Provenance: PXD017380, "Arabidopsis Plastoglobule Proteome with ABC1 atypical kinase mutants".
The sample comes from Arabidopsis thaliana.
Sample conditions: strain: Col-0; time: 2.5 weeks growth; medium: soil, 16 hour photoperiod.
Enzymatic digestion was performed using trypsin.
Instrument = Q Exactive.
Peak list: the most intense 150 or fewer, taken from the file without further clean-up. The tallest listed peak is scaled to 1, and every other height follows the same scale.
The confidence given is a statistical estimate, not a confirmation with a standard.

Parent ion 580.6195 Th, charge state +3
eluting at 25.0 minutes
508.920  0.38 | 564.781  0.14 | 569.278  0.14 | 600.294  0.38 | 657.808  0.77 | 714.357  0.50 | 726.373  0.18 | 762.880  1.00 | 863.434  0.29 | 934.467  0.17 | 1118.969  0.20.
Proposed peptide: NTPLDAGHAHVWHER
Probability: 99%
Calculated monoisotopic mass: 1738.8288 Da; Precursor error: +4.5 ppm; Explained intensity: 92%; Bond coverage: 8 of 14; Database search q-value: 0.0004; Stretches of unproven order: N1-T2, G7-H8, V11-R15
Ions assigned: 726.373 y5, 863.434 y6, 934.467 y7, 564.781 y9^2, 600.294 y10^2, 657.808 y11^2, 714.357 y12^2, 762.880 y13^2, 508.920 y13^3